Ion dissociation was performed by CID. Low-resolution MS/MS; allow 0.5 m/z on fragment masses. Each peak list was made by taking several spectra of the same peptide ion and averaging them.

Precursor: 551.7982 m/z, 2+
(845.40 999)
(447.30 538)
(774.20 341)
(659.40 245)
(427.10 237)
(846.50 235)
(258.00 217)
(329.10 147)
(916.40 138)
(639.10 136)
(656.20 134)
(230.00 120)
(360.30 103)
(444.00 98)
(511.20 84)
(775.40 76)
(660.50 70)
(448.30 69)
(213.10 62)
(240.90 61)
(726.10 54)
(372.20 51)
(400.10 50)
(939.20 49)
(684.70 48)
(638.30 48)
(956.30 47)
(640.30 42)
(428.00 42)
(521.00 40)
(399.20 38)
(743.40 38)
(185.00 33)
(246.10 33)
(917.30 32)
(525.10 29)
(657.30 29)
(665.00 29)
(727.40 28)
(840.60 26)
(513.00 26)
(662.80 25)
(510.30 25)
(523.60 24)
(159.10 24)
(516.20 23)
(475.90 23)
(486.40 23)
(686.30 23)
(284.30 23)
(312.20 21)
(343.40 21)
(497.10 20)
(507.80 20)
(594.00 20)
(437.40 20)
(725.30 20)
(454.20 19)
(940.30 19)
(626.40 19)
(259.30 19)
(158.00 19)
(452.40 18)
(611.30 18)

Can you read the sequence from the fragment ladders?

The 2+ precursor at m/z 551.7982 corresponds to a neutral mass of 1101.582 Da.

y ladder from the C-terminus, baseline water + proton = 19.018:
y2 246.10: +227.08 = maybe A + R, or K/Q + V, or L/I + N; order not shown
y3 360.30: +114.20 = N
y4 447.30: +87.00 = S
y6 659.40: +212.10 = maybe D + P, or L/I + V; order not shown
y7 774.20: +114.80 = D
y8 845.40: +71.20 = A
y9 916.40: +71.00 = A
Between the last y ion and the whole peptide (MH+): 186.19 = W

Here is the b series, read from the N-terminus and starting from a proton (1.007):
b2 258.00: +256.99 = maybe A + W, or E + K/Q, or R + T; order not shown
b3 329.10: +71.10 = A
b4 444.00: +114.90 = D
b6 656.20: +212.20 = maybe D + P, or L/I + V; order not shown
b7 743.40: +87.20 = S
b9 956.30: +212.90 = maybe G + R, or N + V; order not shown
What remains between the final b ion and the whole peptide (MH+, less water)? 128.28 = K/Q

Between the cleavages of b 956.30 and y 246.10, by the precursor mass: 98.80 = V

Combined: WAAD[gap 212.20]SNV(K/Q). These steps give only the mass of each gap.

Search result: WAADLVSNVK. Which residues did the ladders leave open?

- LV: calculated 212.152, observed 212.20
Calculated mass 1101.582 Da; observed 1101.582 Da.

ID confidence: high
Peak labels: 230.00 = a2 | 246.10 = y2 | 258.00 = b2 | 329.10 = b3 | 360.30 = y3 | 427.10 = b4-17 | 428.00 = b4-17 13C | 444.00 = b4 | 447.30 = y4 | 448.30 = y4 13C | 638.30 = b6-18 | 656.20 = b6 | 657.30 = b6 13C | 659.40 = y6 | 660.50 = y6 13C | 725.30 = b7-18 | 743.40 = b7 | 774.20 = y7 | 845.40 = y8 | 846.50 = y8 13C | 916.40 = y9 | 917.30 = y9 13C | 956.30 = b9